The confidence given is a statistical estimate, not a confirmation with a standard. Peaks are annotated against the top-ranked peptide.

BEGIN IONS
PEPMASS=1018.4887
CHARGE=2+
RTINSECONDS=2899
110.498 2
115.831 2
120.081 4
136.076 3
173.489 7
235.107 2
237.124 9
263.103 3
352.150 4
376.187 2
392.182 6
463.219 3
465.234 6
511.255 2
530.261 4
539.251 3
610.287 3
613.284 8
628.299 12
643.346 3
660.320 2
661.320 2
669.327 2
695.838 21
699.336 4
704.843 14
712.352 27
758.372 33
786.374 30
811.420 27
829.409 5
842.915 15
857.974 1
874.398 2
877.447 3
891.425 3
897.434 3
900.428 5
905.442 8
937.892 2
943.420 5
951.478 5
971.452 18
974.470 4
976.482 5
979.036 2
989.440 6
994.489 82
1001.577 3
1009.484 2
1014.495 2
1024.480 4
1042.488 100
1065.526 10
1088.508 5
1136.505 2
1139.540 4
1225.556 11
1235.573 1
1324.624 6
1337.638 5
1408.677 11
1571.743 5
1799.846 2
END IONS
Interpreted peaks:
  237.124 y2
  352.150 y3
  465.234 y4
  628.299 y5
  699.336 y6
  897.434 y8
  994.489 y9
  1065.526 y10
  1225.556 y11
  1324.624 y12
  613.284 b6
  712.352 b7
  811.420 b8
  971.452 b9
  1042.488 b10
  1139.540 b11
  1337.638 b13
  1408.677 b14
  1571.743 b15
  1799.846 b17
  610.287 y5-H2O
  976.482 y9-H2O
  1024.480 b10-H2O
  1014.495 a10
  1009.484 precursor-H2O²⁺
  235.107 AY internal
  263.103 DF internal
  376.187 IDF internal
  392.182 YID internal
  463.219 AYID internal
  530.261 PPTAY internal
  539.251 YIDF internal
  643.346 PPTAYI internal
  661.320 PTAYID internal
  120.081 Imm-F
  136.076 Imm-Y
Plausible peptides: {"VPADTEVVC(+57.02)APPTAYIDFA": "99%"}
Mods: carbamidomethylation on C9
Calculated monoisotopic mass: 2034.9608 Da
Mass error: +1.0 ppm
Intensity explained: 68%
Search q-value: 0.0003
Taxon: Homo sapiens
Order not fixed by the main ion series: V1-E6, P12-T13, F18-A19

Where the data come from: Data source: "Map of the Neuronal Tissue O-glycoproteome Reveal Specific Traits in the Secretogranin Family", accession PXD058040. The specimen is from Homo sapiens. Sample details: strain: SH-SY5Y; material: conditioned culture medium (secretome); genotype: wild type; medium: serum-free RPMI. Protease for the digest: trypsin. The instrument in this experiment was Orbitrap Fusion; ions were fragmented by HCD.